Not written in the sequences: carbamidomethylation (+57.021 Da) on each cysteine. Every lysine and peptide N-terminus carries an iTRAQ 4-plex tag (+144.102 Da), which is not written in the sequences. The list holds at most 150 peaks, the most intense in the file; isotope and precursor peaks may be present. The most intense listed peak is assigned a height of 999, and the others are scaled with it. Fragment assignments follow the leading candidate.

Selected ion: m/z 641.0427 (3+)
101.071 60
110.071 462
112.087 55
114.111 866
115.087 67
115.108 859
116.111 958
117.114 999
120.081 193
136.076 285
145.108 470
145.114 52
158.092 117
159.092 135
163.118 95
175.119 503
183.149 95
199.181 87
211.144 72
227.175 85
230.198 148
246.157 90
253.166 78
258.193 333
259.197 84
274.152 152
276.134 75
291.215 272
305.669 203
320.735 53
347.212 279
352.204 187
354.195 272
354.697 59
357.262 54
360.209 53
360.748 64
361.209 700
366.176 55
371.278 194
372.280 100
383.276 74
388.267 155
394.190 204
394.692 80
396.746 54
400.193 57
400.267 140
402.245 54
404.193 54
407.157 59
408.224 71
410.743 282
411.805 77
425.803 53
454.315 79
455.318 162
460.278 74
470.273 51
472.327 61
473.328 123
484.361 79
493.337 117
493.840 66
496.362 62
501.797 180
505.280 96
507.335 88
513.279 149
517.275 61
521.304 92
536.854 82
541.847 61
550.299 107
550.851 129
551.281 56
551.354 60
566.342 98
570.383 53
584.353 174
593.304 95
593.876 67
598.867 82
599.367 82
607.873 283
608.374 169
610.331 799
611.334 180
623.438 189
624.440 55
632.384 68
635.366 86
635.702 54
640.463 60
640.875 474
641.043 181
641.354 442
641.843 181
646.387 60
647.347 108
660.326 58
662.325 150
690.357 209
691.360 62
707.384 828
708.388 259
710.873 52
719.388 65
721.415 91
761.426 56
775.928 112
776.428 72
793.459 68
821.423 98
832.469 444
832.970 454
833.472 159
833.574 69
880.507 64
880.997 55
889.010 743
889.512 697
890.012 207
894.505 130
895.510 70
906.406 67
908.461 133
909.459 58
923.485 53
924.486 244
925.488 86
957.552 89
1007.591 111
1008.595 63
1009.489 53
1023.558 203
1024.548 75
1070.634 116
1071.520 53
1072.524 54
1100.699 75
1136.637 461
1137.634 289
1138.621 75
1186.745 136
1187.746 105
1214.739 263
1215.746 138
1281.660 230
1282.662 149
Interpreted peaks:
mz,ion
175.12,y1 +R
246.16,y2 +A
400.19,y4 +N(-17.03)G
513.28,y5 +L
610.33,y6 +P
305.67,y6++
707.38,y7 +P
354.20,y7++
821.42,y8 +N
908.46,y9 +S
1071.52,y10 +Y
1281.66,y12 +PL
719.39,y13++ +R
775.93,y14++ +I
832.47,y15++ +L
258.19,b1 +I
371.28,b2 +L
484.36,b3 +I
320.74,b4++ +R
425.80,b6++ +PL
507.34,b7++ +Y
1100.70,b8 +S
550.85,b8++
1214.74,b9 +N
607.87,b9++
158.09,y1-NH3
593.30,y6-NH3
690.36,y7-NH3
710.87,y13-NH3++
623.44,b4-NH3
360.75,b5-NH3++
833.57,b6-NH3
541.85,b8-H2O++
598.87,b9-H2O++
230.20,a1
1186.75,a9
635.37,parent-NH3+++
641.04,parent+++
183.15,PL-CO internal
199.18,LI-CO internal
211.14,PL internal
227.18,LI internal
383.28,LIR internal
112.09,imm(R-NH3)
136.08,imm(Y)
145.11,whole tag
114.11,reporter
115.11,reporter
116.11,reporter
117.11,reporter
259.20,b1 isotope
354.70,y7++ isotope
372.28,b2 isotope
551.35,b8++ isotope
599.37,b9-H2O++ isotope
608.37,b9++ isotope
611.33,y6 isotope
624.44,b4-NH3 isotope
635.70,parent-NH3+++ isotope
691.36,y7-NH3 isotope
708.39,y7 isotope
776.43,y14++ isotope
832.97,y15++ isotope
833.47,y15++ 2nd isotope
909.46,y9 isotope
1072.52,y10 isotope
1187.75,a9 isotope
1215.75,b9 isotope
1282.66,y12 isotope
Top hit: ILIRPLYSNPPLN(-17.03)GAR
Confidence: fair

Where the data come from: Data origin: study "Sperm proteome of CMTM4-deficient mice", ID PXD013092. The sample was obtained from Mus musculus. Recorded for this sample: material: sperm; itraq mix: Cmtm4 knockout and wild type. Digested with trypsin. Spectrometer: Q Exactive.